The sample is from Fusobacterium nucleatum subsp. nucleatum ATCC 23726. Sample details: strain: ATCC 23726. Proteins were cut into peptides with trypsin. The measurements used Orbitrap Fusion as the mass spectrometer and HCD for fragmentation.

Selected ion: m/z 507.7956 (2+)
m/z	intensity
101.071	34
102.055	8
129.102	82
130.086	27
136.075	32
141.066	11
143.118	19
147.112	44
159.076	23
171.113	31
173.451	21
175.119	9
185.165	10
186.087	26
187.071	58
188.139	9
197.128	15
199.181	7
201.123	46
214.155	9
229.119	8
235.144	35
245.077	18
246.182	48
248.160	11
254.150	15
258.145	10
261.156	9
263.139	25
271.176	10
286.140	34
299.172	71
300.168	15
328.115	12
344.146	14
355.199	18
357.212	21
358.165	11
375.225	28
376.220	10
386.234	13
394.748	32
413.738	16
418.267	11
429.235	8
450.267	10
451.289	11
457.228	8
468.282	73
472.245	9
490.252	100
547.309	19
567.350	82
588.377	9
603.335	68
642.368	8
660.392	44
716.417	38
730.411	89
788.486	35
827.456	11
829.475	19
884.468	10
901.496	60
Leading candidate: IGQIIN(+0.98)EVK
Match confidence: almost certain, 99%
Close rivals: nothing close
Theoretical neutral mass: 1013.5757 Da; Precursor mass error: +0.9 ppm; Share of listed intensity explained: 44%; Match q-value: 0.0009; Protein's organism: Fusobacterium nucleatum
Peaks accounted for: 101.071: immonium Q; 102.055: immonium E; 129.102: y(1)-H2O; 130.086: y(1)-NH3; 143.118: a(2); 147.112: y(1); 171.113: b(2); 246.182: y(2); 271.176: a(3); 299.172: b(3); 344.146: N(+0.98)EV internal; 357.212: y(3)-H2O; 375.225: y(3); 413.738: y(7)-H2O^2+; 457.228: IN(+0.98)EV internal; 472.245: y(4)-H2O; 490.252: y(4); 603.335: y(5); 716.417: y(6); 827.456: y(7)-NH3; 884.468: y(8)-NH3; 901.496: y(8)